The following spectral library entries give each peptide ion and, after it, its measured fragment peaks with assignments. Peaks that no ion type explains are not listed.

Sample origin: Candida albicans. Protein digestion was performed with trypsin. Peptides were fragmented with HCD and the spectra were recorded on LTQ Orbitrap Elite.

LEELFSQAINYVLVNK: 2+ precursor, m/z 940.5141
101.072 23 = Q immonium; 102.056 14 = E immonium;
120.082 100 = F immonium; 129.103 38 = y1-H2O;
130.087 13 = y1-NH3; 136.077 80 = Y immonium;
147.114 26 = y1; 215.141 71 = a2;
228.135 15 = IN internal; 243.135 99 = b2;
259.094 14 = EE internal; 261.159 72 = y2;
360.229 30 = y3; 372.179 87 = b3;
377.184 13 = NYV internal; 473.310 36 = y4;
485.263 17 = b4; 490.270 13 = INYV internal;
1033.600 13 = y9; 1248.695 27 = y11;
1395.766 19 = y12
Reliability: 99%

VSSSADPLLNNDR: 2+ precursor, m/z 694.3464
159.114 20 = a2; 169.098 10 = b2-H2O;
175.120 50 = y1; 187.109 18 = b2;
256.131 12 = b3-H2O; 290.148 9 = y2;
421.232 11 = y7++; 518.237 14 = y4;
631.324 16 = y5; 841.458 100 = y7;
956.485 19 = y8; 1114.547 9 = y10
Reliability: 99%

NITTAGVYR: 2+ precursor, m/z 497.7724
136.077 26 = Y immonium; 175.120 21 = y1;
200.141 100 = a2; 228.136 22 = b2;
321.158 8 = y2-NH3; 494.276 12 = y4;
565.313 12 = y5; 666.361 21 = y6;
767.409 75 = y7
Reliability: 99%